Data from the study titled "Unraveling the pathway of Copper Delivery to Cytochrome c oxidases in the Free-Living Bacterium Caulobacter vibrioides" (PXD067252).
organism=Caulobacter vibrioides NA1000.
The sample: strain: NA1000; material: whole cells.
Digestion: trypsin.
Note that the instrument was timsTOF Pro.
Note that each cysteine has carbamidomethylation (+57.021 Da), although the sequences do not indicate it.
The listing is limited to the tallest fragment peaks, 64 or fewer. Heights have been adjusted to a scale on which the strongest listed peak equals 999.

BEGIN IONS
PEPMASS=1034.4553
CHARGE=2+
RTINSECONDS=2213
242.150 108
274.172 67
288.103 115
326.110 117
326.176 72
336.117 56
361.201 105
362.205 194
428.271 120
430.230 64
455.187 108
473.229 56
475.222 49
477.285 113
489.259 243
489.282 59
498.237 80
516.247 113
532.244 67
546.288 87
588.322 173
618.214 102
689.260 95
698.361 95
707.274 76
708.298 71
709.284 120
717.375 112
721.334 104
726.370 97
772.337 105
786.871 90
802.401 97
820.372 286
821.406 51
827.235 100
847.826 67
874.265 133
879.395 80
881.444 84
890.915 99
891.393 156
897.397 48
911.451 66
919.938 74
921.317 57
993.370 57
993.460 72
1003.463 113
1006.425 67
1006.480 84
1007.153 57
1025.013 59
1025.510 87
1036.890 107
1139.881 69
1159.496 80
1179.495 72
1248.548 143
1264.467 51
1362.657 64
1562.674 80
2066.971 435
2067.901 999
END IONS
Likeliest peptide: AAM(ox)SLCGLADNCAEVGAWR [highly likely, 90%]
Modified residues: oxidation on M3; Monoisotopic mass: 2066.8972 Da; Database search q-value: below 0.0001; Observed mass: 2066.896 Da
Labelled peaks: 361.201 = y2, 489.259 = y4, 588.322 = y5, 717.375 = y6, 1248.548 = y11, 707.274 = b7, 820.372 = b8, 891.393 = b9, 1006.425 = b10, 1159.496 = y10-H2O, 2067.901 = p